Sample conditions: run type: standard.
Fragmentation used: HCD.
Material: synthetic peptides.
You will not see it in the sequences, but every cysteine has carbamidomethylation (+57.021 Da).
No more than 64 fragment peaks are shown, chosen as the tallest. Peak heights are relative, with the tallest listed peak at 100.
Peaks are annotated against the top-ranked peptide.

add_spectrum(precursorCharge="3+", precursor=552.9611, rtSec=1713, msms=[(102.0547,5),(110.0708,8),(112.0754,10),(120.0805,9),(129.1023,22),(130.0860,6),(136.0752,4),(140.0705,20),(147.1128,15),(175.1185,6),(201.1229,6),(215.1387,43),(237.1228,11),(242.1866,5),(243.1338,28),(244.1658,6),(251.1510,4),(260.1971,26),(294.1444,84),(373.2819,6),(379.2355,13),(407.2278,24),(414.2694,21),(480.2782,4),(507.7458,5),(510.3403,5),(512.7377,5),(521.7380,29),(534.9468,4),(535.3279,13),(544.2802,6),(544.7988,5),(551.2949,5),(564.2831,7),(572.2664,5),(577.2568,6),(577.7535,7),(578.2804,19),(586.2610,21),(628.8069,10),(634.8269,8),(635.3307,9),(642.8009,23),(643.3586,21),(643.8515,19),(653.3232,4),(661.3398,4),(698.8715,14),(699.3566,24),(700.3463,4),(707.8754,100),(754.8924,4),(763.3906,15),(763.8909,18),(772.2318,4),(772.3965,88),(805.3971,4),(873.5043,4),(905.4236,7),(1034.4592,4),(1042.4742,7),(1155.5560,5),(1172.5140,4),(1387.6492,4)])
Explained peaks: [(147.11, "y(1)"), (260.20, "y(2)"), (373.28, "y(3)"), (510.34, "y(4)"), (643.36, "y(10)++"), (707.88, "y(11)++"), (772.40, "y(12)++"), (243.13, "b(2)"), (642.80, "b(10)++"), (129.10, "y(1)-H2O"), (130.09, "y(1)-NH3"), (242.19, "y(2)-H2O"), (698.87, "y(11)-H2O++"), (763.39, "y(12)-H2O++"), (763.89, "y(12)-NH3++"), (215.14, "a(2)"), (251.15, "internal HI"), (102.05, "imm. E"), (110.07, "imm. H"), (120.08, "imm. F")]
Suggested sequence: LEESQRQFEHILK (secure, 99%)
Molecular formula: C73H117N21O23
Intensity explained: 49%
Bond coverage: 7 of 12
Order taken from the database: S4-E9